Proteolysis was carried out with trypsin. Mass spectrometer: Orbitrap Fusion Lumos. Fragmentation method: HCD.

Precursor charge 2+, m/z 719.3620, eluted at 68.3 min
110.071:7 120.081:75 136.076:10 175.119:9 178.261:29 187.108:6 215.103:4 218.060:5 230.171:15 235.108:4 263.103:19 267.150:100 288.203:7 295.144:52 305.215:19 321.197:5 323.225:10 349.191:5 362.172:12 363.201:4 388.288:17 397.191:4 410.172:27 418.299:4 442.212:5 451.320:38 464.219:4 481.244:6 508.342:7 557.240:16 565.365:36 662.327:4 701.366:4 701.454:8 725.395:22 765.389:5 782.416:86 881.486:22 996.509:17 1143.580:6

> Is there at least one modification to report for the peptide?
Yes, report carbamidomethylation on C7 and a TMTpro tag on K9.

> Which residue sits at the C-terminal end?
Lysine, i.e. K.

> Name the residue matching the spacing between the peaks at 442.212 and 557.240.
The spacing comes out at 115.028. That corresponds to aspartate (D), residue mass 115.027.

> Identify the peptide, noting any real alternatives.
#1 FFFDVGC[+57.0215]NK[+304.2071], probability 99%

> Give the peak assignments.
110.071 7 none
120.081 75 Imm-F
136.076 10 none
175.119 9 none
178.261 29 none
187.108 6 internal DV-28
215.103 4 internal DV
218.060 5 internal GC[+57.0215]
230.171 15 none
235.108 4 internal FD-28
263.103 19 internal FD
267.150 100 a2
288.203 7 none
295.144 52 b2
305.215 19 cleaved tag
321.197 5 none
323.225 10 none
349.191 5 none
362.172 12 internal FDV
363.201 4 none
388.288 17 none
397.191 4 none
410.172 27 internal FFD
418.299 4 none
442.212 5 b3
451.320 38 y1
464.219 4 none
481.244 6 none
508.342 7 none
557.240 16 b4
565.365 36 y2
662.327 4 none
701.366 4 none
701.454 8 none
725.395 22 y3
765.389 5 y4-17
782.416 86 y4
881.486 22 y5
996.509 17 y6
1143.580 6 y7

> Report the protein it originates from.
Transcriptional regulator protein Pur-beta (Purb, O35295), residues 244 to 252.

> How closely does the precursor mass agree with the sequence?
Computed m/z 719.3614, giving +0.8 ppm error.